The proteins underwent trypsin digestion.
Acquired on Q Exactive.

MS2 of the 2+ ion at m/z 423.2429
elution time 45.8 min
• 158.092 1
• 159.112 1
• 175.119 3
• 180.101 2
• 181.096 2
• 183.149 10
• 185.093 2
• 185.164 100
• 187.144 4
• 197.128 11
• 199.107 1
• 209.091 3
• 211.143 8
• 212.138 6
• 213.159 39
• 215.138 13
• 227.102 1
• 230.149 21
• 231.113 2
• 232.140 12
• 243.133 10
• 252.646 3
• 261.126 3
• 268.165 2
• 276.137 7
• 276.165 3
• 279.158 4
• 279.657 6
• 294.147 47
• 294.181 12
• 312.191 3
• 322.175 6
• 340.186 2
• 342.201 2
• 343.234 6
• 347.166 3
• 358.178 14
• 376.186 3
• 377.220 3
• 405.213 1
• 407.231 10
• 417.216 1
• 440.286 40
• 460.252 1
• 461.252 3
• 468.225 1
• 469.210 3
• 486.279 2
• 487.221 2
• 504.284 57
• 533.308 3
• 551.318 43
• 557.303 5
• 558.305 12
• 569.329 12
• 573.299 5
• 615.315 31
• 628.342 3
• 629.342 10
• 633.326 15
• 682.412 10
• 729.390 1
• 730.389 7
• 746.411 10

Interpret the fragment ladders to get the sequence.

The precursor, m/z 423.2429 with charge state 2+, has neutral mass 844.471 Da.

Start at 19.018 (water plus a proton) and follow the y series from the C-terminus:
y2 294.147: +275.129 = a gap (could be F + Q, or K + M(+15.99), in either order)
y3 407.231: +113.084 = L/I
y4 504.284: +97.053 = P
y5 633.326: +129.042 = E
y6 746.411: +113.085 = L/I
Last y ion to whole peptide (MH+): 99.07 = V

For the b series, read from the N-terminus and start from a proton (1.007):
b2 213.159: +212.152 = a gap (could be L/I + V, in either order)
b3 342.201: +129.042 = E

These singly charged ions give only part of the sequence: VLEPL{275.129}. L = Leu or Ile.

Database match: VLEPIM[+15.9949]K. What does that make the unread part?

The gap of 275.129 is M[+15.9949]K, calculated 275.130.
Its calculated mass is 844.473 Da, and the precursor gives 844.471.

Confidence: secure
Peak assignments: 294.147 is y2 | 407.231 is y3 | 504.284 is y4 | 252.646 is y4^2 | 633.326 is y5 | 746.411 is y6 | 213.159 is b2 | 342.201 is b3 | 230.149 is y2-CH4SO | 276.137 is y2-H2O | 343.234 is y3-CH4SO | 440.286 is y4-CH4SO | 569.329 is y5-CH4SO | 615.315 is y5-H2O | 682.412 is y6-CH4SO | 729.390 is y6-NH3 | 185.164 is a2 | 183.149 is int. PI-CO | 199.107 is int. EP-CO | 209.091 is int. EP-H2O | 211.143 is int. PI | 227.102 is int. EP | 243.133 is int. LE | 261.126 is int. IM[+15.9949] | 322.175 is int. LEP-H2O | 340.186 is int. LEP | 358.178 is int. PIM[+15.9949] | 487.221 is int. EPIM[+15.9949]
Further peaks fit a co-eluting peptide: ITAPIDGR/2 at m/z 421.74, with 175.119 is y1 | 215.138 is b2 | 232.140 is y2 | 347.166 is y3 | 460.252 is y4 | 557.303 is y5 | 628.342 is y6